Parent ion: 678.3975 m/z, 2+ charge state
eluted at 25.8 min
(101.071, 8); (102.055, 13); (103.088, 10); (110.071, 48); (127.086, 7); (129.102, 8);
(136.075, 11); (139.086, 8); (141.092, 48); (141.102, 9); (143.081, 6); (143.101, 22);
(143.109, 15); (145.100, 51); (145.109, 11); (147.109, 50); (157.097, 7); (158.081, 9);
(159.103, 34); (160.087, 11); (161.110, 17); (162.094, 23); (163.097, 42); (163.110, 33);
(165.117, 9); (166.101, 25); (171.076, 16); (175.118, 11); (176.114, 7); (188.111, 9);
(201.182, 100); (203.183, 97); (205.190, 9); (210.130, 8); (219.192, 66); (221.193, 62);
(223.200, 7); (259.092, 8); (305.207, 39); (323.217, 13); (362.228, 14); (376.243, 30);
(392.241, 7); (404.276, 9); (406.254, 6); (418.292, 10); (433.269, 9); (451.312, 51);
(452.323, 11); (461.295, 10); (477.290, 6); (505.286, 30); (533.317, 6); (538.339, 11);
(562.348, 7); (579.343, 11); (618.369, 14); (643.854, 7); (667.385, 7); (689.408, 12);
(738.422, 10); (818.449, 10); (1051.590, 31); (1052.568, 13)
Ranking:
1. [+304.2054]-AEIASEK[+304.2054] (45%)
2. [+304.2054]-AELASEK[+304.2054] (45%)
Observed mass: 1354.780 Da
Fragment annotation (best match): 451.312 y1, 667.385 y3, 738.422 y4, 376.243 b1, 505.286 b2, 618.369 b3, 689.408 b4, 562.348 y2-18, 477.290 a2, 102.055 immonium E, 305.207 whole tag

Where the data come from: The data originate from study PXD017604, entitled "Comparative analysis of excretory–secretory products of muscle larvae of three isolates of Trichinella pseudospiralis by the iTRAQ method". The analysed material came from Trichinella pseudospiralis. The sample: material: excretory-secretory products of muscle larvae; time: muscle larva stage; isolates mixed: USA, Australia, Russia (2 channels each). Digestion was done with trypsin. The instrument in this experiment was Q Exactive.